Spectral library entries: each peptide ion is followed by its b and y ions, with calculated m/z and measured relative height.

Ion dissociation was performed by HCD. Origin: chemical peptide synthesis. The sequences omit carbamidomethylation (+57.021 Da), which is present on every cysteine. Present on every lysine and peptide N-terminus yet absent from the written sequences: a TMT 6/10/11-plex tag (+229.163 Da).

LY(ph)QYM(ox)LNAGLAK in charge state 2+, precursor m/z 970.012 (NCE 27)
376.2757 ... 100 = y1
447.3128 ... 60 = y2
617.4184 ... 49 = y4
343.2543 ... 44 = b1
802.4984 ... 43 = y6
877.4058 ... 36 = b4
688.4555 ... 34 = y5
915.5825 ... 27 = y7
714.3425 ... 24 = b3
586.2839 ... 22 = b2
1563.7479 ... 19 = b11
1024.4413 ... 17 = b5
1492.7108 ... 16 = b10
1137.5253 ... 15 = b6
1322.6053 ... 15 = b8
560.3969 ... 14 = y3
1251.5682 ... 14 = b7
1225.6812 ... 13 = y9
1596.7694 ... 10 = y11
1062.6179 ... 9 = y8
1353.7397 ... 7 = y10
1379.6268 ... 6 = b9

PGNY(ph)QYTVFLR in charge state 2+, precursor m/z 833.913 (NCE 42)
175.1190 ... 100 = y1
869.3756 ... 37 = b5
498.2874 ... 36 = b3
435.2714 ... 29 = y3
288.2030 ... 22 = y2
741.3170 ... 21 = b4
534.3398 ... 20 = y4
384.2444 ... 18 = b2
1032.4390 ... 13 = b6
635.3875 ... 12 = y5
798.4509 ... 11 = y6
1133.4866 ... 6 = b7
926.5094 ... 4 = y7
1169.5391 ... 3 = y8
1232.5551 ... 3 = b8
1379.6234 ... 3 = b9
327.2230 ... 2 = b1
1283.5820 ... 2 = y9

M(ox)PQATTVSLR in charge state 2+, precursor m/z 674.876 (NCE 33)
972.5472 ... 100 = y9
377.2056 ... 83 = b1
175.1190 ... 58 = y1
676.3988 ... 11 = y6
747.4359 ... 11 = y7
486.7773 ... 8 = y9++
575.3511 ... 6 = y5
375.2350 ... 5 = y3
602.3170 ... 4 = b3
673.3541 ... 4 = b4
774.4017 ... 4 = b5
288.2030 ... 3 = y2
1061.5498 ... 3 = b8
474.3035 ... 2 = y4

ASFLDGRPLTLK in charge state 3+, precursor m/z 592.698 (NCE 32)
507.3371 ... 100 = y7++
763.4188 ... 47 = b5
488.7743 ... 18 = b7++
800.5443 ... 15 = y5
376.2757 ... 4 = y1
590.4075 ... 4 = y3
738.4428 ... 4 = y11++
400.7758 ... 3 = y5++
489.3598 ... 3 = y2
648.3918 ... 3 = b4
301.2073 ... 2 = b1
535.3077 ... 2 = b3
388.2393 ... 1 = b2
703.4915 ... 1 = y4

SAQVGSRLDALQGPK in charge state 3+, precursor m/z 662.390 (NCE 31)
572.3196 ... 100 = b9++
915.5209 ... 68 = b7
842.5297 ... 38 = y6
530.3500 ... 34 = y3
728.4095 ... 19 = b12++
473.3285 ... 15 = y2
658.4086 ... 15 = y4
458.2641 ... 12 = b7++
834.9833 ... 12 = y14++
657.3906 ... 11 = y10++
607.8382 ... 10 = b10++
615.3663 ... 10 = b4
664.3802 ... 10 = b11++
756.9202 ... 10 = b13++
516.2979 ... 9 = b3
317.2022 ... 8 = b1
685.9013 ... 8 = y11++
771.4926 ... 7 = y5
799.4648 ... 7 = y13++
376.2757 ... 6 = y1
735.4355 ... 6 = y12++
388.2393 ... 5 = b2
237.1679 ... 4 = y2++
672.3878 ... 4 = b5
957.5566 ... 4 = y7
1070.6407 ... 4 = y8
514.8062 ... 3 = b8++
759.4199 ... 3 = b6
805.4466 ... 3 = b14++
1327.7532 ... 2 = b11
1512.8331 ... 2 = b13
329.7079 ... 1 = y4++
613.8746 ... 1 = y9++
1455.8118 ... 1 = b12

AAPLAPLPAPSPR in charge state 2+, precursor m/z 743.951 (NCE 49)
301.2073 ... 100 = b1
372.2444 ... 67 = b2
653.4184 ... 39 = b5
582.3813 ... 32 = b4
624.3464 ... 17 = y6
272.1717 ... 16 = y2
456.2565 ... 14 = y4
469.2972 ... 14 = b3
834.4832 ... 14 = y8
175.1190 ... 11 = y1
1115.6571 ... 9 = y11
905.5203 ... 5 = y9
863.5552 ... 4 = b7
1186.6942 ... 4 = y12
527.2936 ... 3 = y5
1018.6044 ... 3 = y10
737.4304 ... 2 = y7
750.4711 ... 2 = b6
359.2037 ... 1 = y3

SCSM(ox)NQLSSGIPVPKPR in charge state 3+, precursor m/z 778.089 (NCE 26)
922.6036 ... 100 = y6
461.8054 ... 62 = y6++
726.4824 ... 15 = y4
363.7448 ... 14 = y4++
953.4018 ... 12 = b6
1297.5714 ... 10 = b10
1266.7732 ... 9 = y10
1410.6555 ... 9 = b11
633.8902 ... 7 = y10++
1066.4858 ... 6 = b7
272.1717 ... 5 = y2
590.3742 ... 5 = y9++
711.3003 ... 5 = b4
1092.7091 ... 5 = y8
1179.7411 ... 5 = y9
518.3475 ... 4 = y7++
546.8582 ... 4 = y8++
690.4323 ... 4 = y11++
825.3433 ... 4 = b5
317.2022 ... 3 = b1
564.2649 ... 3 = b3
811.4830 ... 3 = y13++
175.1190 ... 2 = y1
825.5508 ... 2 = y5
928.5167 ... 2 = y15++
1008.5320 ... 2 = y16++
1031.0472 ... 2 = b15++
1035.6876 ... 2 = y7
1153.5179 ... 2 = b8
1379.8572 ... 2 = y11
1079.5737 ... 1 = b16++
1606.7766 ... 1 = b13

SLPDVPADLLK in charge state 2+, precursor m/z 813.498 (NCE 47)
317.2022 ... 100 = b1
642.3660 ... 37 = b4
376.2757 ... 31 = y1
430.2863 ... 30 = b2
489.3598 ... 11 = y2
602.4438 ... 10 = y3
885.5607 ... 6 = y6
717.4708 ... 3 = y4
741.4344 ... 3 = b5
527.3391 ... 1 = b3
788.5079 ... 1 = y5
1024.5513 ... 1 = b8

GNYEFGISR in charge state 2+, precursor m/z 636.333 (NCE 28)
693.3405 ... 100 = b4
579.3250 ... 89 = y5
175.1190 ... 69 = y1
897.4304 ... 56 = b6
1010.5145 ... 35 = b7
1097.5465 ... 30 = b8
840.4089 ... 17 = b5
564.2979 ... 13 = b3
287.1917 ... 12 = b1
401.2346 ... 12 = b2
871.4308 ... 9 = y7
985.4738 ... 9 = y8
262.1510 ... 8 = y2
432.2565 ... 8 = y4
708.3675 ... 7 = y6

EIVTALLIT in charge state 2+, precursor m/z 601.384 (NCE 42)
743.4501 ... 100 = b5
856.5341 ... 45 = b6
672.4130 ... 42 = b4
472.2969 ... 21 = b2
571.3653 ... 21 = b3
359.2128 ... 11 = b1
233.1496 ... 4 = y2
969.6182 ... 4 = b7
120.0655 ... 1 = y1

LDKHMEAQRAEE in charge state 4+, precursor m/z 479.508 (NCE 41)
408.2732 ... 100 = b3++
476.8026 ... 68 = b4++
458.2812 ... 49 = b2
703.3369 ... 30 = y6
832.3795 ... 20 = y7
318.2042 ... 8 = b4+++
632.2998 ... 7 = y5
963.4200 ... 7 = y8
343.2543 ... 6 = b1
148.0604 ... 5 = y1
404.8986 ... 4 = b6+++
504.2412 ... 4 = y4
542.3229 ... 4 = b5++
606.8442 ... 4 = b6++
428.5776 ... 3 = b7+++
642.3627 ... 3 = b7++
471.2638 ... 2 = b8+++
706.3920 ... 1 = b8++

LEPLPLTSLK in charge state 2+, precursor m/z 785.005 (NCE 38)
472.2969 ... 100 = b2
343.2543 ... 59 = b1
376.2757 ... 42 = y1
887.5764 ... 40 = y6
682.4337 ... 25 = b4
1097.7131 ... 21 = y8
576.3918 ... 18 = y3
677.4395 ... 16 = y4
569.3496 ... 15 = b3
489.3598 ... 13 = y2
1226.7557 ... 4 = y9
790.5236 ... 3 = y5
892.5705 ... 3 = b6
1000.6604 ... 3 = y7
993.6182 ... 2 = b7
1080.6503 ... 2 = b8
1193.7343 ... 1 = b9

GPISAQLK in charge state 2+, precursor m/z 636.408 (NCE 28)
376.2757 ... 100 = y1
287.1917 ... 71 = b1
985.6243 ... 52 = y7
489.3598 ... 45 = y2
497.3285 ... 43 = b3
617.4184 ... 43 = y3
775.4875 ... 39 = y5
783.4562 ... 38 = b6
584.3605 ... 35 = b4
688.4555 ... 35 = y4
896.5403 ... 34 = b7
655.3976 ... 32 = b5
493.3158 ... 23 = y7++